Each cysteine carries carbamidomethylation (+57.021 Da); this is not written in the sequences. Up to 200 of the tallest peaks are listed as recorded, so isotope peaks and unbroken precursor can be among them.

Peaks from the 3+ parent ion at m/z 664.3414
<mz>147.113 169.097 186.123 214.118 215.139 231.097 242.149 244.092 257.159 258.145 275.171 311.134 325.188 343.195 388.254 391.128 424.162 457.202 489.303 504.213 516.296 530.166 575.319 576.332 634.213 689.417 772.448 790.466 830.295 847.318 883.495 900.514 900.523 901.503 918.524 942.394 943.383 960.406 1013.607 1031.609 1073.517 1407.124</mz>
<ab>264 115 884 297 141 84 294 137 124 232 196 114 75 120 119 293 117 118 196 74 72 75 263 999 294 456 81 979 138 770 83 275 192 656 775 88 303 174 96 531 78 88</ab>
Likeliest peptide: NVNEM(+15.99)QDILQTLSTLQK
Probability: 99%
Chemical formula: C83H143N23O31S
Error: -0.9 ppm
Explained intensity: 87%
Bonds covered: 12 of 16
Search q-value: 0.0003
Observed mass: 1990.002 Da
What each peak is:
- y(1), 147.113
- y(2), 275.171
- y(3), 388.254
- y(4), 489.303
- y(5), 576.332
- y(6), 689.417
- y(7), 790.466
- y(8), 918.524
- y(9), 1031.609
- b(2), 214.118
- b(4), 457.202
- b(7), 847.318
- b(8), 960.406
- y(2)-H2O, 257.159
- y(2)-NH3, 258.145
- y(7)-H2O, 772.448
- y(8)-H2O, 900.514
- y(8)-NH3, 901.503
- y(9)-H2O, 1013.607
- b(3)-NH3, 311.134
- b(7)-NH3, 830.295
- b(8)-H2O, 942.394
- b(8)-NH3, 943.383
- a(2), 186.123
- internal TL, 215.139
- internal LQ, 242.149
- internal NE, 244.092
- internal LQT-H2O, 325.188
- internal LQT, 343.195
- internal NEM(+15.99), 391.128
- internal M(+15.99)QDI, 504.213

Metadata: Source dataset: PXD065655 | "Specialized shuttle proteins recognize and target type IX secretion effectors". The specimen is from Flavobacterium johnsoniae. Recorded for this sample: strain: CJ1827 (streptomycin-resistant derivative of ATCC 17061); material: cell lysate; medium: Casitone Yeast Extract (CYE); extract: anti-GFP co-immunoprecipitation after DSSO cross-linking. Proteolysis: trypsin. Instrument for these spectra: Q Exactive Plus. Fragment peaks have been charge-reduced to 1+ wherever their charge could be determined.